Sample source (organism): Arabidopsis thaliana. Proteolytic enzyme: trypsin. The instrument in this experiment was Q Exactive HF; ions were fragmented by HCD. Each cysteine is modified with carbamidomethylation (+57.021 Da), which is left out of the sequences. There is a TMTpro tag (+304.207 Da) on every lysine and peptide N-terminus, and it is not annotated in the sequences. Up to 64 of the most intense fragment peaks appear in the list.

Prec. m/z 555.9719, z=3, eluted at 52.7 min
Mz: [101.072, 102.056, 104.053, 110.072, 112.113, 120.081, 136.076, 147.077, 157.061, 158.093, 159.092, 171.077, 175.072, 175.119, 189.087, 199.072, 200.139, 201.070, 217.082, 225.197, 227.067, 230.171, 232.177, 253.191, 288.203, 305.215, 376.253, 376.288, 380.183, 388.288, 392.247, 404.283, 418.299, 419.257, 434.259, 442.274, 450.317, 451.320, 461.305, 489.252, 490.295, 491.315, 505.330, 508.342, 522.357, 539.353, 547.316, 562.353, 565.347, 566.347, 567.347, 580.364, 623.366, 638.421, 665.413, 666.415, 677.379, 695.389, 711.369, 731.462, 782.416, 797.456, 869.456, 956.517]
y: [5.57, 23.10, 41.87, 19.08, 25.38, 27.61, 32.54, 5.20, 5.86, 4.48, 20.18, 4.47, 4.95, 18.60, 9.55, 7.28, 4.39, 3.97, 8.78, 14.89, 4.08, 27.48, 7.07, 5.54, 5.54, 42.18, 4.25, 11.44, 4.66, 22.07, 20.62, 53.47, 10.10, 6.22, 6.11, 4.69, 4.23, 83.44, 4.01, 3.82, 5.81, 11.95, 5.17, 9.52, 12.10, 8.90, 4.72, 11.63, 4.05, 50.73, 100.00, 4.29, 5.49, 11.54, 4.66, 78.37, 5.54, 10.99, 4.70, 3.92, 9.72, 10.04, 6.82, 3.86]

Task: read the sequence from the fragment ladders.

Precursor at m/z 555.9719 and 3+, hence neutral mass 1664.894 Da.

y-ion series, C-terminus onward, starting at 19.018 (water plus a proton):
y1 451.320: +432.302 = K(+304.21)
y2 566.347: +115.027 = D
y3 695.389: +129.042 = E
y4 782.416: +87.027 = S
y5 869.456: +87.040 = S
Delta (MH+ - last y): 796.45 = residues not identified by this step

Take a proton (1.007) as the start and read the b series from the N-terminus:
b1 404.283: +403.276 = V with the terminal +304.21
b2 567.347: +163.064 = Y
b3 666.415: +99.068 = V
b4 797.456: +131.041 = M

The peptide assignment is VYVMSSEDK, for which the calculated mass is 1664.894 Da.

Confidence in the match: 99%
Interpreted peaks:
  102.056 E immonium
  104.053 M immonium
  136.076 Y immonium
  147.077 internal SS-CO
  157.061 internal SS-H2O
  175.072 internal SS
  189.087 internal SE-CO
  199.072 internal SE-H2O
  217.082 internal SE
  305.215 tag ion
  376.288 a1
  404.283 b1
  451.320 y1
  539.353 a2
  566.347 y2
  567.347 b2
  638.421 a3
  666.415 b3
  677.379 y3-H2O
  695.389 y3
  782.416 y4
  797.456 b4
  869.456 y5